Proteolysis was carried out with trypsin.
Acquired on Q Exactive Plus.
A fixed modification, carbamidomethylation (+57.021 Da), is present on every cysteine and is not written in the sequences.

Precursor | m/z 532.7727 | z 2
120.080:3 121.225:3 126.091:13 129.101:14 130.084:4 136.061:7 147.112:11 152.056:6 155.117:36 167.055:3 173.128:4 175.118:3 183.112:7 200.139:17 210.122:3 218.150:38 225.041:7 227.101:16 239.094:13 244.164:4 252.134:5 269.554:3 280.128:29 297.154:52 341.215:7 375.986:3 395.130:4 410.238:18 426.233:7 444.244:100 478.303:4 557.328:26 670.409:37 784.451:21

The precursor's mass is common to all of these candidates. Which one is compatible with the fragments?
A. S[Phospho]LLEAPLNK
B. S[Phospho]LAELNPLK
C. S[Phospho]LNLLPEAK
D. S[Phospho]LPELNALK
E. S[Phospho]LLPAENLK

C, which is S[Phospho]LNLLPEAK. Matched b and y ions by option: 2 for A, 2 for B, 7 for C, 2 for D and 2 for E.

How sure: 99%
Fragment ions:
m/z 147.112: y1
m/z 218.150: y2
m/z 444.244: y4
m/z 557.328: y5
m/z 670.409: y6
m/z 784.451: y7
m/z 395.130: b3
m/z 129.101: y1-H2O
m/z 130.084: y1-NH3
m/z 200.139: y2-H2O
m/z 426.233: y4-H2O
m/z 183.112: b2-H3PO4
m/z 297.154: b3-H3PO4
m/z 410.238: b4-H3PO4
m/z 227.101: PE internal
m/z 341.215: LNL internal